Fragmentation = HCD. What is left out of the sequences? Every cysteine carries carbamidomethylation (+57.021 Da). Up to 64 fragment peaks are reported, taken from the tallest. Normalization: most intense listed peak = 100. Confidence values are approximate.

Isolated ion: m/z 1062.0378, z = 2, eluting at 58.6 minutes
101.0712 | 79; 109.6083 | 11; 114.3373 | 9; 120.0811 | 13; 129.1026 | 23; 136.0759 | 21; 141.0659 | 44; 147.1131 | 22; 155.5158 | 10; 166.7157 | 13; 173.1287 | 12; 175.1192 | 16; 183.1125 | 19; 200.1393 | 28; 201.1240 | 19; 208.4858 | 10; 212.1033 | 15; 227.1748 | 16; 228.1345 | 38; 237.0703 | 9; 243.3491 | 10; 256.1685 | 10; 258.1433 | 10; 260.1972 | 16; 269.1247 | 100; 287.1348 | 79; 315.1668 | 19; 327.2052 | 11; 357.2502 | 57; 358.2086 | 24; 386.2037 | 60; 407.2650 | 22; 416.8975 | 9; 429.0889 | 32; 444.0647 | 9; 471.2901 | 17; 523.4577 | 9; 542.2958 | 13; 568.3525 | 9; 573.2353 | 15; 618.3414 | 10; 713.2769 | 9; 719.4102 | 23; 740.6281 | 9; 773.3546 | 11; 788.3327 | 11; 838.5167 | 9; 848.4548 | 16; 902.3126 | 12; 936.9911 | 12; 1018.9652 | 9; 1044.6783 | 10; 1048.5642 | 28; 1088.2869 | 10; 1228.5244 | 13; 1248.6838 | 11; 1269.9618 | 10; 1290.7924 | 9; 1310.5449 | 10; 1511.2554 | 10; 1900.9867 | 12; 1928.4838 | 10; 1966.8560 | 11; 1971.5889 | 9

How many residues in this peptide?
20 residues in total.

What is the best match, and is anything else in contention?
1. GTQVVGSDMTVTVEFTNPLK (0.85)
2. GTQVVGSDMTVTVQ(+0.98)FTNPLK (0.05)

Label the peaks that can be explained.
imm Q 101.0712; imm F 120.0811; y_1-H2O 129.1026; b_2-H2O 141.0659; y_1 147.1131; int TV-CO 173.1287; int TV-H2O 183.1125; int QV-CO 200.1393; int TV 201.1240; int NP 212.1033; int QV 228.1345; y_2 260.1972; b_3-H2O 269.1247; b_3 287.1348; int QVV 327.2052; y_3 357.2502; a_4 358.2086; b_4 386.2037; y_4 471.2901; b_6 542.2958; y_6 719.4102; y_7 848.4548; y_9 1048.5642; y_11 1248.6838

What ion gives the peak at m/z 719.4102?
The annotation at m/z 719.4102 is y_6, which stands for the last 6 residues (FTNPLK), charge 1+.

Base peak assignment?
Identity of m/z 269.1247: b_3-H2O - the first 3 residues (GTQ), charge 1+ after loss of water.

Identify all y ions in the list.
y1, y2, y3, y4, y6, y7, y9 and y11.